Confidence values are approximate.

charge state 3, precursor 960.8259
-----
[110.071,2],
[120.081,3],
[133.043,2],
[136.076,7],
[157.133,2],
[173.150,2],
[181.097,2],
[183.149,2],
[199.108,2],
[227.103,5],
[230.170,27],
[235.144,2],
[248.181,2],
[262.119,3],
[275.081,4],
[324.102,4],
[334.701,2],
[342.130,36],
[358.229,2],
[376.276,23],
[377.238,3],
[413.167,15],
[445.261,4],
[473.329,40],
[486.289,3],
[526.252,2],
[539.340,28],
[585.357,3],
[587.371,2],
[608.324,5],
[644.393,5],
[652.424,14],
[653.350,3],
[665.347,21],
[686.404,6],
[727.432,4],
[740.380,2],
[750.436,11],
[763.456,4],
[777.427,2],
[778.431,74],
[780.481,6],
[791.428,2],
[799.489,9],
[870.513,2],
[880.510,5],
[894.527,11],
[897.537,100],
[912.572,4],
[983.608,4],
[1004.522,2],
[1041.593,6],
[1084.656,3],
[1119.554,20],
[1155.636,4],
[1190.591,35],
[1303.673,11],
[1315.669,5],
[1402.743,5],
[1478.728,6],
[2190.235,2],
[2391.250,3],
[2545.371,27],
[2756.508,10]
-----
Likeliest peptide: [TMT6plex]-SQYGLPEDAIVYC[Carbamidomethyl]NFNQLYK[TMT6plex], probability 0.99
Formula: C126[13C]8H200N28[15N]2O38S
Theoretical neutral mass: 2879.4570 Da
Mass error: -0.4 ppm
Cleavages seen: 17 of 19
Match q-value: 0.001
Neutral mass: 2879.456 Da
Stretches of unproven order: S1-Q2, P6-E7
Interpreted peaks: immonium F 120.081, immonium C(cam) 133.043, immonium Y 136.076, internal-PE-CO 199.108, internal-PE 227.103, intact tag 230.170, internal-NF 262.119, internal-C[Carbamidomethyl]N 275.081, internal-YC[Carbamidomethyl] 324.102, internal-PED 342.130, y_1 376.276, internal-PEDA 413.167, b_2 445.261, internal-PEDAI 526.252, y_2 539.340, b_3 608.324, y_3 652.424, b_4 665.347, a_5 750.436, y_4-NH3 763.456, b_5 778.431, y_4 780.481, y_5 894.527, b_7 1004.522, y_6 1041.593, b_8 1119.554, y_7 1155.636, b_9 1190.591, b_10 1303.673, y_8 1315.669, b_11 1402.743, y_9 1478.728

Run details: Origin (species): Homo sapiens. Sample conditions: material: esophageal biopsy; multiplexed: Barrett's esophagus, paired adjacent normal and non-Barrett's control biopsies. Enzymatic digestion was performed using trypsin. Spectra were acquired on Q Exactive HF-X. Processing: isotope clusters collapsed and converted to charge 1; other peaks left as measured.